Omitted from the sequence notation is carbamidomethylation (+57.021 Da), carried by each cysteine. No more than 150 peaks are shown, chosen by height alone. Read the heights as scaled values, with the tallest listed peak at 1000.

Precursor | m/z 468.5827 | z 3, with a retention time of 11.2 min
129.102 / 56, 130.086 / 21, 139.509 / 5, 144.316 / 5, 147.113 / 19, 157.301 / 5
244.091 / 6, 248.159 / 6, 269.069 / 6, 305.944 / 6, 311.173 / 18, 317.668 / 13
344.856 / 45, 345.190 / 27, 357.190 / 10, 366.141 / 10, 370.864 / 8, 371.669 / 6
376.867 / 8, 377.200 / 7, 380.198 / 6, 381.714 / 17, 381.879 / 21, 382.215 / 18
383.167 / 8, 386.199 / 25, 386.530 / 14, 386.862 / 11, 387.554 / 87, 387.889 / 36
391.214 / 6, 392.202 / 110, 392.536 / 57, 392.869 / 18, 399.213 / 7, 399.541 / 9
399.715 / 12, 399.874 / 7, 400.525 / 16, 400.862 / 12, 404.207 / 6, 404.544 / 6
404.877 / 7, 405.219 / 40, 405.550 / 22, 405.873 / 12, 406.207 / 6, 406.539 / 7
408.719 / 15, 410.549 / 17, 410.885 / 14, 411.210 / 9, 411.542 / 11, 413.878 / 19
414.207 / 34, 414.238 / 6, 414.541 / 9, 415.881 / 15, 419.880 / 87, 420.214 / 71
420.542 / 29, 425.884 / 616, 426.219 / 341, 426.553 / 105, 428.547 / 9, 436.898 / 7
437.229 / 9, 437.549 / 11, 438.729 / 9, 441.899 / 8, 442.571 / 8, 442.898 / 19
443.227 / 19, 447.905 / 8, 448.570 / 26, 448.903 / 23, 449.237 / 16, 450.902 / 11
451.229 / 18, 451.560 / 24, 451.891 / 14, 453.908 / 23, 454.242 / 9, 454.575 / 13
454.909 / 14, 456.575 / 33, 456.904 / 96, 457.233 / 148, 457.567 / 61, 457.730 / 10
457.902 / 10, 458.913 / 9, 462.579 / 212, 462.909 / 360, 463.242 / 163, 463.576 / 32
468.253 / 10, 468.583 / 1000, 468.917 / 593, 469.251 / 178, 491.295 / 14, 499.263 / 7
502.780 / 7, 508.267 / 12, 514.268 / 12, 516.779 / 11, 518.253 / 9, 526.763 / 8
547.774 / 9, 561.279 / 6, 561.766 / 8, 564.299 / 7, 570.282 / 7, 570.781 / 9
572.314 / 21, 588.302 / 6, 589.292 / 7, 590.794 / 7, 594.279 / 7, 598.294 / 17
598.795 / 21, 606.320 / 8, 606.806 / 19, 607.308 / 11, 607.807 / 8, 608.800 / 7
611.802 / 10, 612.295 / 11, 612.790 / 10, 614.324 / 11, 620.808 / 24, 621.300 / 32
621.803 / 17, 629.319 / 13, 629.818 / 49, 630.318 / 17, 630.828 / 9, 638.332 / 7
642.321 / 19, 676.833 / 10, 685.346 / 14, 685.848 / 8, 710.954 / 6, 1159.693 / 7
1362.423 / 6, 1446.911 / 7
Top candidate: QDRLERDRSTK - 99%
Mods: none | Elemental formula: C55H98N22O21 | Share of listed intensity explained: 52% | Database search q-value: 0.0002 | Species: Trichoplusia ni | Residues whose order the peaks leave open: Q1-D2, L4-E5, R8-S9
Ions assigned:
468.58: parent 3+
468.92: parent 3+ M+1
462.91: parent-NH3 3+
462.58: parent-H2O 3+
469.25: parent 3+ M+2
463.24: parent-NH3 3+ M+1
457.23: b7 2+
387.55: y9 3+
129.10: y1-H2O
387.89: y9 3+ M+1
463.58: parent-NH3 3+ M+2
345.19: int(RST)
620.81: b10-NH3 2+
572.31: y9-NH3 2+
130.09: y1-NH3
147.11: y1
642.32: b5
381.71: y6 2+
491.30: y4
629.32: b10 2+
399.72: b6 2+
614.32: a5
457.73: b7 2+ M+1
437.23: y7-H2O 2+
570.78: b9-NH3 2+ M+1
606.32: y5
383.17: b3-NH3
526.76: b8-NH3 2+
570.28: b9-NH3 2+
589.29: y5-NH3
502.78: y8 2+
244.09: b2
588.30: y5-H2O
248.16: y2

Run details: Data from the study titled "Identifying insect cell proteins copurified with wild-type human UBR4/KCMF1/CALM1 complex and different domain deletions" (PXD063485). The analysed material came from Trichoplusia ni. Recorded for this sample: strain: High Five cells; material: purified recombinant human UBR4/KCMF1/CALM1 complex with copurified insect proteins; extract: HisTrap affinity and size-exclusion purification. The proteins were cleaved with trypsin. Instrument and fragmentation method: Orbitrap Exploris 480, HCD.